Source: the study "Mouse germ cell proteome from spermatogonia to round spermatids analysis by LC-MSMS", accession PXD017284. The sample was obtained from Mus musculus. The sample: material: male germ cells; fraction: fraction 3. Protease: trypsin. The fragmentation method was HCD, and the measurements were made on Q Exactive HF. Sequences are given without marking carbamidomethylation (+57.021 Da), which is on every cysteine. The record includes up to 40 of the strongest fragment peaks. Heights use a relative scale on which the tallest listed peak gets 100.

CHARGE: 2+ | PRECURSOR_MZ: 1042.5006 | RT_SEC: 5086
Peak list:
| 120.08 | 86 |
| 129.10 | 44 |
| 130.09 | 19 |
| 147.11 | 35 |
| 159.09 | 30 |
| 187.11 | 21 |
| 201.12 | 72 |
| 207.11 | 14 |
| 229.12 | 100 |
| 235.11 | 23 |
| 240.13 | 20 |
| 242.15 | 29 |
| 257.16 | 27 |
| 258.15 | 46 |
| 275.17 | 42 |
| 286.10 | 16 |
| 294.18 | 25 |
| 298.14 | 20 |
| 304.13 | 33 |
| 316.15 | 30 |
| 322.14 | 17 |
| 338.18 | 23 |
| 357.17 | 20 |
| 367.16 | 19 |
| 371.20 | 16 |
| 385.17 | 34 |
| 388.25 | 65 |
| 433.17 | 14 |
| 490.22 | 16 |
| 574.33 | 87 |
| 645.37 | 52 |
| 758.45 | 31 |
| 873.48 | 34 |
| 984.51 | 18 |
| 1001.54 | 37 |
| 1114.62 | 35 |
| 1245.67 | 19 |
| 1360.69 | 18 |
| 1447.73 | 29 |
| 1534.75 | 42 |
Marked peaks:
- 120.08: imm F
- 129.10: y1-H2O
- 130.09: y1-NH3
- 147.11: y1
- 159.09: imm W
- 201.12: a2
- 207.11: SF-CO internal
- 229.12: b2
- 235.11: SF internal
- 242.15: LQ internal
- 257.16: y2-H2O
- 258.15: y2-NH3
- 275.17: y2
- 298.14: b3-H2O
- 304.13: SSF-H2O internal
- 316.15: b3
- 322.14: SSF internal
- 357.17: LQD internal
- 385.17: b4-H2O
- 388.25: y3
- 574.33: y4
- 645.37: y5
- 758.45: y6
- 873.48: y7
- 984.51: y8-NH3
- 1001.54: y8
- 1114.62: y9
- 1245.67: y10
- 1360.69: y11
- 1447.73: y12
- 1534.75: y13
Assignment: VESSFSSDMLQDLAWLQK, probability 0.99
Mods: none
Formula: C92H142N22O31S
Calculated mass: 2082.9932 Da
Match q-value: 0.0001
Measured neutral mass: 2082.987 Da
Residues whose order the peaks leave open: V1-E2, S4-F5